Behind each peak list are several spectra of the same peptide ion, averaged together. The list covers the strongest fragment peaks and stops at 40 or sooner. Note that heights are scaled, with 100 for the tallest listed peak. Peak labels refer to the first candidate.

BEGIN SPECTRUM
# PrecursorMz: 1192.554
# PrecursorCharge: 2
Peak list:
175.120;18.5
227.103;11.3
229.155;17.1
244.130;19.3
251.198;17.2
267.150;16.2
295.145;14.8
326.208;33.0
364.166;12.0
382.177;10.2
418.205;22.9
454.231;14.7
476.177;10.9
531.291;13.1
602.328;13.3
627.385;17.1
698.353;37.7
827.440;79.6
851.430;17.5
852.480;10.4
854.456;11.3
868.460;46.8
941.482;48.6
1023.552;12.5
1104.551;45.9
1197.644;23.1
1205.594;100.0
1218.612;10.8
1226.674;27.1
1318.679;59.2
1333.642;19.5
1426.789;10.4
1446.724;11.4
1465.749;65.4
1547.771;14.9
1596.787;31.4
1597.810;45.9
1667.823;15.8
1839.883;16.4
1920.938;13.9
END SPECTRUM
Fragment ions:
mz,ion
1205.59,y10
827.44,y7
1465.75,y12
1318.68,y11
941.48,y8
1104.55,y9
1597.81,y13 isotope
1596.79,y13
418.21,y3
175.12,y1
1839.88,y16
267.15,a2
1667.82,y14
295.15,b2
602.33,y5
531.29,y4
364.17,b3-H2O
382.18,b3
Best candidate: FFSYGDAMFITYNPQAINER 99%
Modifications: none; Chemical formula: C110H154N26O32S; Share of listed intensity explained: 61%; Bond coverage: 15 of 19; Source protein: S-adenosylmethionine:tRNA ribosyltransferase-isomerase (queA, P0A7F9); Position in protein: 334-353; Species: Escherichia coli; Residues the ladder does not order: G5-D6, P14-Q15, N18-E19

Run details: The sample analysed here came from Escherichia coli. Fragment ions were generated by HCD.